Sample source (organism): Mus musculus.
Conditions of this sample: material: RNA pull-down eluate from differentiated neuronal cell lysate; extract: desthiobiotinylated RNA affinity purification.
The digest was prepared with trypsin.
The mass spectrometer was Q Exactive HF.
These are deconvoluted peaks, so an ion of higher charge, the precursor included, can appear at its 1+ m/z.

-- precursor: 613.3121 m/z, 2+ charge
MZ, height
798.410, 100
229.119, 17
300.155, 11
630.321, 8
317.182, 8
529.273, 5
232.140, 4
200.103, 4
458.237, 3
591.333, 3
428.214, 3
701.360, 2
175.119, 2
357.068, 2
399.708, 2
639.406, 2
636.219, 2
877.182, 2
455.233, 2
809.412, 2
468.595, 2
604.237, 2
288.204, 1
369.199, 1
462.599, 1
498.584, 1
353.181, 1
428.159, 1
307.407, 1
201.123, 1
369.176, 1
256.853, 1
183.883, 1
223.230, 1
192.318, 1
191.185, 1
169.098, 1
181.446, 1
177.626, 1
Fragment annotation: 175.119: y1 | 232.140: y2 | 458.237: y4 | 529.273: y5 | 630.321: y6 | 701.360: y7 | 798.410: y8 | 399.708: y8 2+ | 229.119: b2 | 300.155: b3 | 428.214: b4 | 201.123: a2 | 169.098: int(PA) | 200.103: int(AQ)
Sequence: LDAQPATAPEGR
Confidence: 99%
Modified residues: none
Chemical formula: C51H84N16O19
Calculated monoisotopic mass: 1224.6099 Da
Error: -0.2 ppm
Intensity explained: 79%
Backbone bonds with an ion: 9 of 11
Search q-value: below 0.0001
From protein: Tumor necrosis factor alpha-induced protein 2 (Tnfaip2, Q61333)
Taxon: Mus musculus
Stretches of unproven order: L1-D2, P9-E10